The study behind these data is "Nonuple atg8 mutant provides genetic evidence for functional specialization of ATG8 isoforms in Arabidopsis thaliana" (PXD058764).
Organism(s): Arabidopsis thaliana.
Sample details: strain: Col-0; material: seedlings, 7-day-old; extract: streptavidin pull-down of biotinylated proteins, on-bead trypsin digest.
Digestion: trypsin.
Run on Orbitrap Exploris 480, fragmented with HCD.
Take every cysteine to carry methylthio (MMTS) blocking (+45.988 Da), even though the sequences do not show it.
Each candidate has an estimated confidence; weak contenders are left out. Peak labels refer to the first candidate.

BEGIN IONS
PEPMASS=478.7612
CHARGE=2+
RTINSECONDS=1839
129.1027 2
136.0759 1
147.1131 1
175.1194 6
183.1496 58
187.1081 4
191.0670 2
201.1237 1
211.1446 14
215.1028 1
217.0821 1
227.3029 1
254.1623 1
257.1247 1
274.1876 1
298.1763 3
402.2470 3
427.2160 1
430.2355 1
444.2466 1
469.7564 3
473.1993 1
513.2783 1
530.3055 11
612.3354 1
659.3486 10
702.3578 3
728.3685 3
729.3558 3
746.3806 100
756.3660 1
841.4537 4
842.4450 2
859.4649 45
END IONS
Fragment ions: 175.12 y1 +R, 274.19 y2 +V, 402.25 y3 +Q, 530.31 y4 +Q, 659.35 y5 +E, 746.38 y6 +S, 859.46 y7 +L, 430.24 y7(2+), 211.14 b2 +PL, 298.18 b3 +S, 427.22 b4 +E, 513.28 y4-17, 728.37 y6-18, 729.36 y6-17, 841.45 y7-18, 842.45 y7-17, 183.15 a2, 469.76 p-18(2+), 201.12 int LS, 217.08 int SE, 257.12 int QQ, 473.20 int SEQQ
Best hit: PLSEQQVR
Confidence: 99%
Chemical formula: C40H69N13O14
Error: -0.9 ppm
Explained intensity: 93%
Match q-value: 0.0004
Stretches of unproven order: none